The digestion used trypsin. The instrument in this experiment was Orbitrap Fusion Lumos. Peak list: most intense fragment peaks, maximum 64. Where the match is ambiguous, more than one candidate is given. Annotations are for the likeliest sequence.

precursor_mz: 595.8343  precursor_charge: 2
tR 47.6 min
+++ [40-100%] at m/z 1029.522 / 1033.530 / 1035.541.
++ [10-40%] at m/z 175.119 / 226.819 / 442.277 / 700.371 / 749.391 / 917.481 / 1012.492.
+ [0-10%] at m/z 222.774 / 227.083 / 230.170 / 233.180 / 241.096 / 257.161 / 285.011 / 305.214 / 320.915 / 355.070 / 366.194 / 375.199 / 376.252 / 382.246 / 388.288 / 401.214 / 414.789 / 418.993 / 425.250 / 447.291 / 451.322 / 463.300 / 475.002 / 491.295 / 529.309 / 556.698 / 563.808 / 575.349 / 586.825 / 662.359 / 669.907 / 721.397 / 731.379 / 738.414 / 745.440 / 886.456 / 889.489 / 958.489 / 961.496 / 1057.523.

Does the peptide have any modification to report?
Yes - a TMTpro tag on the N-terminus.

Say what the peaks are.
175.12 y1
442.28 y4
529.31 y5
700.37 y7
491.30 b1
662.36 b3
749.39 b4
917.48 b6
257.16 y2-17
425.25 y4-17
731.38 b4-18
463.30 a1
721.40 a4
889.49 a6
586.83 precursor-18(2+)
305.21 whole tag

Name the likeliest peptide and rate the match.
[TMTpro]-WGNSPAVR, confident